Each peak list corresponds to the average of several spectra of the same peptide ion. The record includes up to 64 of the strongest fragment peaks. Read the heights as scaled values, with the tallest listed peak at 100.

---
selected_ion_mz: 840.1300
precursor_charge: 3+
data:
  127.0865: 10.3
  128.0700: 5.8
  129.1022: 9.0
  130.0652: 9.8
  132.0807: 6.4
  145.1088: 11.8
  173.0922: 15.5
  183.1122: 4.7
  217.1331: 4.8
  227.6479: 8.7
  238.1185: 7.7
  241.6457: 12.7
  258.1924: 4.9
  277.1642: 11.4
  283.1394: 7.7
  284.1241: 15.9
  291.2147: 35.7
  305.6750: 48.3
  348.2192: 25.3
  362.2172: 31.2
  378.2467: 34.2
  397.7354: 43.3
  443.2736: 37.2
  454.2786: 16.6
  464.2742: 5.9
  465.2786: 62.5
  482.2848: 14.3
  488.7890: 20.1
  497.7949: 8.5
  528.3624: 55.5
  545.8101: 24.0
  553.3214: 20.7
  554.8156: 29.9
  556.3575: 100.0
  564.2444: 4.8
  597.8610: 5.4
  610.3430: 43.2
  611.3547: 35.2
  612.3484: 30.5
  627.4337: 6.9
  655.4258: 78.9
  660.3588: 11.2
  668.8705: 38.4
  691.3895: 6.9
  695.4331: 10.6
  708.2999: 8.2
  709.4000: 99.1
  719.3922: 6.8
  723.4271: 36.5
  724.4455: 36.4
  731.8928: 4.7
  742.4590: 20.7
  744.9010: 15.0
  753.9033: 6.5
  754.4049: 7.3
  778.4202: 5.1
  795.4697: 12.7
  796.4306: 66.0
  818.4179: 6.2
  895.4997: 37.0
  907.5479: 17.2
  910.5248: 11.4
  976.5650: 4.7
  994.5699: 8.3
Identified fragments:
  291.2147 y(1)
  378.2467 y(2)
  465.2786 y(3)
  612.3484 y(4)
  709.4000 y(5)
  796.4306 y(6)
  895.4997 y(7)
  754.4049 y(21)+++
  258.1924 b(1)
  482.2848 b(3)
  241.6457 b(3)++
  553.3214 b(4)
  277.1642 b(4)++
  610.3430 b(5)
  305.6750 b(5)++
  723.4271 b(6)
  362.2172 b(6)++
  397.7354 b(7)++
  907.5479 b(8)
  454.2786 b(8)++
  497.7949 b(9)++
  554.8156 b(10)++
  611.3547 b(11)++
  668.8705 b(12)++
  719.3922 b(13)++
  691.3895 y(5)-H2O
  778.4202 y(6)-H2O
  464.2742 b(3)-H2O
  976.5650 b(9)-H2O
  488.7890 b(9)-H2O++
  545.8101 b(10)-H2O++
  660.3588 b(12)-NH3++
  753.9033 b(14)-H2O++
  695.4331 a(6)
  145.1088 cleaved tag
First choice: [iTRAQ4plex]-ISHAGLALSNLDTSVVSPFSSK[iTRAQ4plex]
How sure: 99%
Chemical formula: C106[13C]6H184N28[15N]2O35 | Calculated mass: 2517.3682 Da | Explained intensity: 62% | Cleavages seen: 19 of 21 | Order taken from the database: S2-H3, S14-V15

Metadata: Sample: Plasmodium falciparum. Fragmented by HCD.